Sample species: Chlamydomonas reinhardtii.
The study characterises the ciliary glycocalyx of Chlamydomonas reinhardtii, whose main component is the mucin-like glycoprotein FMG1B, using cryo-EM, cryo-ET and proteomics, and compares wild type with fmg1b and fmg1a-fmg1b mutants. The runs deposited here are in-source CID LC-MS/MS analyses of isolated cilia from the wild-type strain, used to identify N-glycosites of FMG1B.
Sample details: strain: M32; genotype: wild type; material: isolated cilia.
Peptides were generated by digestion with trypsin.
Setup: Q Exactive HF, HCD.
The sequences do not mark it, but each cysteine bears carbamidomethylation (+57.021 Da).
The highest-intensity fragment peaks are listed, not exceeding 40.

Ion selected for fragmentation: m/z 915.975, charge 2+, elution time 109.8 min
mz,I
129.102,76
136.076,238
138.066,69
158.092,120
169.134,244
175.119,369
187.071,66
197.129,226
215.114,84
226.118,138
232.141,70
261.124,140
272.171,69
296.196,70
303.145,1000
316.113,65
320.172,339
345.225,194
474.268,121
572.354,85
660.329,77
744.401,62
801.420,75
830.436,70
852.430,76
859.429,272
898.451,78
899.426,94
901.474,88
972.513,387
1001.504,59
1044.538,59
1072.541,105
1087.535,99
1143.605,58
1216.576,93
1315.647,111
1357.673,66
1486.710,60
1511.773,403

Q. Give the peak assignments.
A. y1 +R = 175.119, y2 +G = 232.141, y3 +L = 345.225, y4 +E = 474.268, y6 +GE = 660.329, y8 +AV = 830.436, y9 +A = 901.474, y10 +A = 972.513, y11 +D = 1087.535, y12 +E = 1216.576, y13 +V = 1315.647, y15 +PV = 1511.773, b2 +YR = 320.172, b6 = 744.401, b7 +D = 859.429, b9 +AA = 1001.504, b10 +A = 1072.541, b13 +VGE = 1357.673, b14 +E = 1486.710, y1-NH3 = 158.092, y2-NH3 = 215.114, b2-NH3 = 303.145, int PV-CO = 169.134, int DA = 187.071, int PV = 197.129, int PVV = 296.196, int EDA = 316.113, immonium Y = 136.076

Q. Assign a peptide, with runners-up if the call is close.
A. YRPVVEDAAAVGEELGR (prob. 99%)

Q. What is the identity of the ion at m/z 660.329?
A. It is y6 at m/z 660.329: the last 6 residues (GEELGR), charge 1+.

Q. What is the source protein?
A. Coiled-coil domain-containing protein 40 homolog (CCDC40, A8IQT2), residues 522 to 538; it is shared, with other genes numbering 1.

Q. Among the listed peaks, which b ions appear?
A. b2, b6, b7, b9, b10, b13 and b14.

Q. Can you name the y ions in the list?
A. y1, y2, y3, y4, y6, y8, y9, y10, y11, y12, y13 and y15.